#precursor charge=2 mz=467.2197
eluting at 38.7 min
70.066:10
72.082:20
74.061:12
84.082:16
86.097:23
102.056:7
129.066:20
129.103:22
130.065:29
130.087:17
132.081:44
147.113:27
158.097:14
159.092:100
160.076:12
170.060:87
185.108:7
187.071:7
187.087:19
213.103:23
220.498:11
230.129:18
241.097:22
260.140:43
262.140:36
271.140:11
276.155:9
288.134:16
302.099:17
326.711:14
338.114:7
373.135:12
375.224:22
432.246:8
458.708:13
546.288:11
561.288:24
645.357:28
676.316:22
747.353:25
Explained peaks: y1 = 147.11; y2 = 262.14; y3 = 375.22; y5 = 561.29; y6 = 676.32; y7 = 747.35; y1-18 = 129.10; y1-17 = 130.09; a2 = 230.13; prec-17^2 = 458.71; int. DGE = 302.10; int. ADGE = 373.14; imm. K-17 = 84.08; imm. L/I = 86.10; imm. E = 102.06; imm. W = 159.09
Call: WADGEIDK - 99%
PTMs: none; Theoretical neutral mass: 932.4240 Da; Error: +0.9 ppm; Bonds covered: 6 of 7; From protein: ATP synthase subunit b, mitochondrial (ATPsynB, Q94516); Protein positions: 113-120; Neutral mass: 932.425 Da; Order not shown by the fragments: G4-E5

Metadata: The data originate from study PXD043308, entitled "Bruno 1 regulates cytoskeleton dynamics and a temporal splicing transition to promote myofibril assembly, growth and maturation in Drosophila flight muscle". organism=Drosophila melanogaster. Sample details: material: flight muscle. Digested with trypsin. Precursors were fragmented using HCD; instrument: Q Exactive HF.